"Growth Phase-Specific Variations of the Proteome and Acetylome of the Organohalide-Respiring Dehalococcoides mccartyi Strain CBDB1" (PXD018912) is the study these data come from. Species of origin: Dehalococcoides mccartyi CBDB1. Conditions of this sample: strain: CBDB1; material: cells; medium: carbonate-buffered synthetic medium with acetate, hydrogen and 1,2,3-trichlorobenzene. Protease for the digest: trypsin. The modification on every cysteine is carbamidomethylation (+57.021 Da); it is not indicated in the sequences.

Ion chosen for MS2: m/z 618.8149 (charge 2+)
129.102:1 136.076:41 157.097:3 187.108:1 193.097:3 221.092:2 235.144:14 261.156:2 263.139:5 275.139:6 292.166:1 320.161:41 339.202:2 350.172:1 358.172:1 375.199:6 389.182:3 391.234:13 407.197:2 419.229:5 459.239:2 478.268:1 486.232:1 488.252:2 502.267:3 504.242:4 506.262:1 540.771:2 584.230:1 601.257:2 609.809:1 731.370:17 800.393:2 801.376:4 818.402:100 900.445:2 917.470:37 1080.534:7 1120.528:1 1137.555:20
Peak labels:
m/z 818.40: y_7
m/z 136.08: Imm-Y
m/z 320.16: b_3
m/z 917.47: y_8
m/z 1137.56: y_10
m/z 731.37: y_6
m/z 235.14: internal-YV-CO
m/z 391.23: a_4
m/z 1080.53: y_9
m/z 375.20: y_3
m/z 419.23: b_4
m/z 263.14: internal-YV
m/z 504.24: y_4
m/z 801.38: y_7-NH3
m/z 157.10: b_2
m/z 193.10: internal-GY-CO
m/z 601.26: y_5-NH3
m/z 800.39: y_7-H2O
m/z 540.77: y_9++
m/z 261.16: y_2
m/z 221.09: internal-GY
m/z 488.25: b_5-H2O
m/z 459.24: y_8++
m/z 900.45: y_8-NH3
m/z 1120.53: y_10-NH3
m/z 506.26: b_5
m/z 292.17: a_3
m/z 486.23: y_4-H2O
m/z 350.17: internal-YVS
m/z 187.11: internal-VS
m/z 478.27: a_5
m/z 129.10: a_2
m/z 609.81: precursor-H2O++
m/z 358.17: y_3-NH3
Interpretation: VGYVSINENNK
Assignment confidence: 99%
Molecular formula: C53H85N15O19
Precursor mass error: +0.5 ppm
Share of listed intensity explained: 95%
Cleavages seen: 8 of 10
Source protein: Reductive dehalogenase (CVH13_01062, A0A2J1DWK1)
Organism: Dehalococcoides mccartyi
Neutral mass: 1235.615 Da
Order not shown by the fragments: I6-N7, N10-K11